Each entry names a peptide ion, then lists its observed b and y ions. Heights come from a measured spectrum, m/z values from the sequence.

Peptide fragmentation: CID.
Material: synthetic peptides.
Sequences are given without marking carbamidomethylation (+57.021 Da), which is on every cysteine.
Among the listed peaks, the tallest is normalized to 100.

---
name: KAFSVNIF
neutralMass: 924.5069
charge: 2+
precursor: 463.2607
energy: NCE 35
masses: [166.09, 200.14, 217.62, 267.16, 279.17, 347.21, 393.21, 434.24, 492.28, 533.31, 579.31, 647.35, 726.38, 760.44, 797.42]
heights: [52, 6, 1, 1, 15, 10, 14, 5, 3, 34, 6, 60, 3, 100, 1]
annotation: ["y1+", "b2+", "b4++", "b5++", "y2+", "b3+", "y3+", "b4+", "y4+", "b5+", "y5+", "b6+", "y6+", "b7+", "y7+"]

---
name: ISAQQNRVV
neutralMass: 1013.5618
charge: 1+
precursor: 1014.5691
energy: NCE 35
masses: [373.26, 400.22, 487.30, 528.28, 615.36, 642.32, 743.42, 798.42, 814.45, 897.49, 901.48]
heights: [2, 4, 5, 7, 4, 5, 2, 100, 11, 40, 4]
annotation: ["y3+", "b4+", "y4+", "b5+", "y5+", "b6+", "y6+", "b7+", "y7+", "b8+", "y8+"]

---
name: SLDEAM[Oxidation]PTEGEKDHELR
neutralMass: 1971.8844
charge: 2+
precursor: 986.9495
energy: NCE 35
masses: [288.20, 316.15, 417.25, 445.19, 516.23, 554.30, 607.29, 655.82, 663.27, 669.33, 710.30, 729.34, 760.32, 764.86, 797.43, 829.38, 843.35, 861.37, 886.89, 899.89, 926.47, 943.43, 990.41, 1112.53, 1176.47, 1213.58, 1304.57, 1310.63, 1419.59, 1457.67, 1528.71, 1556.65, 1657.75, 1685.70, 1772.78, 1798.78]
heights: [9, 4, 4, 1, 5, 79, 2, 12, 7, 17, 2, 8, 2, 20, 43, 36, 3, 2, 17, 1, 8, 6, 1, 5, 3, 6, 1, 100, 29, 8, 1, 1, 1, 10, 1, 7]
annotation: ["y2+", "b3+", "y3+", "b4+", "b5+", "y4+", "y10++", "y11++", "b6+", "y5+", "b13++", "y12++", "b7+", "y13++", "y6+", "y14++", "b15++", "b8+", "y15++", "b16++", "y7+", "y16++", "b9+", "y9+", "b11+", "y10+", "b12+", "y11+", "b13+", "y12+", "y13+", "b14+", "y14+", "b15+", "y15+", "b16+"]

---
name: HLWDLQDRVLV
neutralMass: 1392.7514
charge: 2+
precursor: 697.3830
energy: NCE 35
masses: [231.17, 251.15, 301.19, 330.24, 333.17, 365.22, 397.20, 421.76, 437.23, 479.27, 486.34, 532.77, 552.26, 572.31, 582.30, 601.37, 628.85, 638.84, 665.34, 729.43, 793.40, 842.51, 908.43, 957.54, 1064.53, 1143.62, 1163.60, 1256.70, 1276.68]
heights: [2, 30, 1, 1, 1, 1, 1, 1, 6, 3, 14, 17, 18, 1, 56, 10, 2, 100, 12, 7, 4, 16, 8, 22, 2, 68, 2, 9, 1]
annotation: ["y2+", "b2+", "y5++", "y3+", "b5++", "y6++", "b6++", "y7++", "b3+", "y8++", "y4+", "b8++", "b4+", "y9++", "b9++", "y5+", "y10++", "b10++", "b5+", "y6+", "b6+", "y7+", "b7+", "y8+", "b8+", "y9+", "b9+", "y10+", "b10+"]

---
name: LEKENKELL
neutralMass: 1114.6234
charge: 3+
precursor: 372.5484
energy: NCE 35
masses: [132.10, 186.12, 243.13, 245.19, 250.64, 251.67, 307.66, 308.69, 373.21, 374.23, 436.23, 437.26, 492.77, 500.27, 501.78, 502.32, 614.31, 616.37, 742.41, 745.41, 871.45]
heights: [31, 2, 15, 3, 2, 1, 9, 1, 1, 1, 5, 47, 74, 6, 100, 60, 20, 3, 4, 2, 1]
annotation: ["y1+", "b3++", "b2+", "y2+", "b4++", "y4++", "b5++", "y5++", "y6++", "y3+", "b7++", "y7++", "b8++", "b4+", "y8++", "y4+", "b5+", "y5+", "b6+", "y6+", "b7+"]

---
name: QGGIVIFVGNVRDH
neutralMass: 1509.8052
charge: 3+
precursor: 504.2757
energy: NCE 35
masses: [156.08, 186.09, 214.11, 243.11, 263.64, 271.10, 320.66, 349.17, 356.19, 398.71, 427.20, 455.26, 472.24, 526.27, 528.78, 568.35, 578.32, 620.86, 634.86, 640.32, 663.37, 678.38, 691.88, 697.34, 715.41, 796.41, 814.48, 871.50, 943.47, 985.55, 1056.56, 1084.61]
heights: [4, 1, 1, 2, 2, 3, 6, 41, 2, 36, 18, 3, 79, 7, 99, 3, 81, 3, 4, 16, 19, 6, 9, 100, 2, 20, 1, 1, 4, 1, 1, 1]
annotation: ["y1+", "b2+", "y3++", "b3+", "y4++", "y2+", "y5++", "y6++", "b4+", "y7++", "y3+", "b5+", "y8++", "y4+", "y9++", "b6+", "y10++", "b12++", "y11++", "y5+", "y12++", "b13++", "y13++", "y6+", "b7+", "y7+", "b8+", "b9+", "y8+", "b10+", "y9+", "b11+"]

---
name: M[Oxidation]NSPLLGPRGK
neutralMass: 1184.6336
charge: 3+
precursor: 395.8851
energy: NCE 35
masses: [147.11, 204.13, 229.15, 257.66, 262.09, 314.20, 349.12, 360.24, 370.74, 419.27, 446.17, 457.29, 462.78, 514.31, 519.81, 520.27, 559.25, 627.39, 672.34, 729.36, 740.48, 837.53]
heights: [4, 1, 6, 75, 31, 36, 13, 4, 21, 77, 7, 15, 100, 31, 79, 79, 17, 14, 1, 1, 1, 1]
annotation: ["y1+", "y2+", "y4++", "y5++", "b2+", "y6++", "b3+", "y3+", "y7++", "y8++", "b4+", "y4+", "y9++", "y5+", "y10++", "b10++", "b5+", "y6+", "b6+", "b7+", "y7+", "y8+"]